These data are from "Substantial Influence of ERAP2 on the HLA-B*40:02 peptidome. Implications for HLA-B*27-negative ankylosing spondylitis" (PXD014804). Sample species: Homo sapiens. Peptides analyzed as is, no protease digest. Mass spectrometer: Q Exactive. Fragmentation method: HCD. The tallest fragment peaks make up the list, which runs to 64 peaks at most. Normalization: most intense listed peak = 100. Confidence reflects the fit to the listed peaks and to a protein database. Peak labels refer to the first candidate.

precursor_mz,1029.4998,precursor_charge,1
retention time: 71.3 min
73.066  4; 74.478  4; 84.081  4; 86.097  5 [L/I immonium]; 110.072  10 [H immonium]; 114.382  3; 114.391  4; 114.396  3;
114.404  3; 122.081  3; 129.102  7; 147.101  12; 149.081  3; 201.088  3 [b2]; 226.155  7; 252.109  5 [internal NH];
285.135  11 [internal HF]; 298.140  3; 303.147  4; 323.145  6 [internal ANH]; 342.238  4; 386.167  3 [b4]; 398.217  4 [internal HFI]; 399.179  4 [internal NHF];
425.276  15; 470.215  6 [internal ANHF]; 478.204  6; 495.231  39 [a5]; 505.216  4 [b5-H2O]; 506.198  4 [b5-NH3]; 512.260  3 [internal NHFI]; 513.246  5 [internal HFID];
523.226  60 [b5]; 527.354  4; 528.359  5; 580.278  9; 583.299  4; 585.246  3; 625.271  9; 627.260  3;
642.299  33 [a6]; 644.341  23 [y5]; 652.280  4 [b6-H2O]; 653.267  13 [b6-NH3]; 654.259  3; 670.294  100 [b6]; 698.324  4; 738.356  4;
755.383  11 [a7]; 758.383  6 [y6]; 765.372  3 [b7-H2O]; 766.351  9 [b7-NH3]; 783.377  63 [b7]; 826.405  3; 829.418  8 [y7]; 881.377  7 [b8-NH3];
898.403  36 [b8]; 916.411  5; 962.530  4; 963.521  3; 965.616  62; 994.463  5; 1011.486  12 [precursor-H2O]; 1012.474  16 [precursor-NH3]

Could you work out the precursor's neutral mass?
Using (m/z − 1.00728) × 1, the mass is 1028.493 Da.

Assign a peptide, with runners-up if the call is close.
AEANHFIDL
Match confidence: firm, 99%

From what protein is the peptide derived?
UDP-N-acetylglucosamine--peptide N-acetylglucosaminyltransferase 110 kDa subunit (OGT, O15294), residues 607 to 615.